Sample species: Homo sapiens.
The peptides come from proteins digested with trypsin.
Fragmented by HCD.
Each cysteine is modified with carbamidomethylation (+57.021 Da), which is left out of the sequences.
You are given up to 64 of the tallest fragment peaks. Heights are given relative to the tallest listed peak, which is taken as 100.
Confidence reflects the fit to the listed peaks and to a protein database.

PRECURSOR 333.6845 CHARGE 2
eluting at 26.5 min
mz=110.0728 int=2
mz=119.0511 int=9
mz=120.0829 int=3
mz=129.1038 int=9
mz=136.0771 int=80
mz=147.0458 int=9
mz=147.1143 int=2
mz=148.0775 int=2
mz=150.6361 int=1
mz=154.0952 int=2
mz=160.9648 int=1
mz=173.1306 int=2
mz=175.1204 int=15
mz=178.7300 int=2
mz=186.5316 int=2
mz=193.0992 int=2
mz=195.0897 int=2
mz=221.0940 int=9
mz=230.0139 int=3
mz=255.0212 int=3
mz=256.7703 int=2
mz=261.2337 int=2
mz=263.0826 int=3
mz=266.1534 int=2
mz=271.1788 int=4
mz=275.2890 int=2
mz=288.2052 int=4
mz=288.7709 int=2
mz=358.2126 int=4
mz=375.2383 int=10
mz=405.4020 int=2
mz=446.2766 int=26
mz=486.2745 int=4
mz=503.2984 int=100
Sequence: YGASLR
Match confidence: 0.75
Alternatives: YGASIR (prob. 0.20)
I/L variants: identical fragment masses.
Observed mass: 665.354 Da
Explained peaks (best match): {"136.08": "imm. Y", "175.12": "y1", "193.10": "a2", "221.09": "b2", "271.18": "y2-NH3", "288.21": "y2", "358.21": "y3-NH3", "375.24": "y3", "446.28": "y4", "486.27": "y5-NH3", "503.30": "y5"}